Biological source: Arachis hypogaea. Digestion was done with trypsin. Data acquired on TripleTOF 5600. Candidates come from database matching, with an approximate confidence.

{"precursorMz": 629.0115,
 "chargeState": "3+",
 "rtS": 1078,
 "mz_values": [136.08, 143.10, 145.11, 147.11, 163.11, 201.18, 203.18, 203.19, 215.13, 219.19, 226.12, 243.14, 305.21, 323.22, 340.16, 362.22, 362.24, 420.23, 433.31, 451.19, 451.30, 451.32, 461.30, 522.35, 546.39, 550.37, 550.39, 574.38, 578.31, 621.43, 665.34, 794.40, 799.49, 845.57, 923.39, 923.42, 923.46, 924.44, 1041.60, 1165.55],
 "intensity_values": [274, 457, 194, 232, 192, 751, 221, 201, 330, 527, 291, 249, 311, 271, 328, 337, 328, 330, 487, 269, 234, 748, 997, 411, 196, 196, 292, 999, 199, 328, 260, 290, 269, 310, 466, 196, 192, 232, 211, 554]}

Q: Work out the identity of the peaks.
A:
ion	m/z
tag ion	305.21
b(1)	420.23
y(1)-18	433.31
y(1)	451.32
y(2)	522.35
b(3)	578.31
y(3)	621.43
b(4)	665.34
b(5)	794.40
b(6)	923.42
b(8)	1165.55

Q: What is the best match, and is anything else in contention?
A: [+304.2054]-DASSEELEVVAK[+304.2054]
Conf.: 99%
Alternative assignments: nothing close

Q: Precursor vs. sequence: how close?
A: The deviation from the calculated m/z of 629.0173 is -9.3 ppm.

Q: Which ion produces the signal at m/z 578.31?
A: The ion observed at m/z 578.31 is b(3). It represents the first 3 residues (DAS), charge 1+.

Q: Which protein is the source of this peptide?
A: Glucose-6-phosphate 1-dehydrogenase (Ahy_A10g047211, A0A445B1Z1), residues 434 to 445.

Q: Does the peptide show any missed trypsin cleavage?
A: No site was missed.